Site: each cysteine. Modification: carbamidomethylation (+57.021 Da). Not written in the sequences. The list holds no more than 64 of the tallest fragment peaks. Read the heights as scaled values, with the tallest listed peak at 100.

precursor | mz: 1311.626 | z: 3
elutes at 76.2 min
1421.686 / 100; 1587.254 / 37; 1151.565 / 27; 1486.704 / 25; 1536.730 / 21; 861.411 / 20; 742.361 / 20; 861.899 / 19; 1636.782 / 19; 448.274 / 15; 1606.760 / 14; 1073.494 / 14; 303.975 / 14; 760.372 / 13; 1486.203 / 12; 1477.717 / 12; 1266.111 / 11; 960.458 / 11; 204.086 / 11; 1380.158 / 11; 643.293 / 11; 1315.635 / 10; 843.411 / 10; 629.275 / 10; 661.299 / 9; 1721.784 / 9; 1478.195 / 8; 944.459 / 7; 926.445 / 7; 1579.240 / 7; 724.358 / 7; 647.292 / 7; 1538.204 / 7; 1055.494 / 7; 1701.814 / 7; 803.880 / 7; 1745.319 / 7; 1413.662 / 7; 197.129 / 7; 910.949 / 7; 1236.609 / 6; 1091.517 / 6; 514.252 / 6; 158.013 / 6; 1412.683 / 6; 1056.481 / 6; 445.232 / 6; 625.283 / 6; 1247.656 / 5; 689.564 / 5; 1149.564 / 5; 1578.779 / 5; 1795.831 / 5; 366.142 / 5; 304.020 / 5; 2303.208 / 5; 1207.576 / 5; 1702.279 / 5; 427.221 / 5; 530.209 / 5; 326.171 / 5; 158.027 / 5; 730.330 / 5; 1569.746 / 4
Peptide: LTETSEVTTEPDVTQPEGVVVN[Deamidated]GREDEQTVEDTLSK, very likely, 90%
PTMs: deamidation on N22
Elemental formula: C163H266N42O70
Theoretical neutral mass: 3931.8546 Da
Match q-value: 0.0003
Protein: Adducin 2 (ADD2, F1MXA4)
Taxon: Bos taurus
Residues whose order the peaks leave open: L1-T4, S5-E6, P11-D12, T14-Q15, P16-V19, G23-D26, E27-D32, T33-K36
Peak assignments:
y(26)++ 1421.686
y(29)++ 1587.254
y(21)++ 1151.565
y(27)++ M+1 1486.704
y(28)++ 1536.730
b(8)+ 861.411
b(7)-H2O+ 742.361
y(30)++ 1636.782
y(4)+ 448.274
y(14)+ 1606.760
b(10)-H2O+ 1073.494
b(7)+ 760.372
y(27)++ 1486.203
y(27)-NH3++ 1477.717
y(23)++ 1266.111
y(17)++ 960.458
b(6)-H2O+ 643.293
y(24)++ 1315.635
b(8)-H2O+ 843.411
b(6)+ 661.299
y(15)+ 1721.784
b(9)-H2O+ 944.459
y(14)++ 803.880
b(2)-H2O+ 197.129
b(10)+ 1091.517
b(5)-H2O+ 514.252
y(26)-H2O++ 1412.683
b(4)+ 445.232
y(10)+ 1149.564
b(4)-H2O+ 427.221
b(3)-H2O+ 326.171

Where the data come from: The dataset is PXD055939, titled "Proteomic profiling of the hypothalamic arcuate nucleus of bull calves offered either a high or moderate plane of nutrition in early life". Sample origin: Bos taurus. Sample conditions: material: hypothalamic arcuate nucleus. The digesting enzyme was trypsin. Measured on Q Exactive HF (HCD).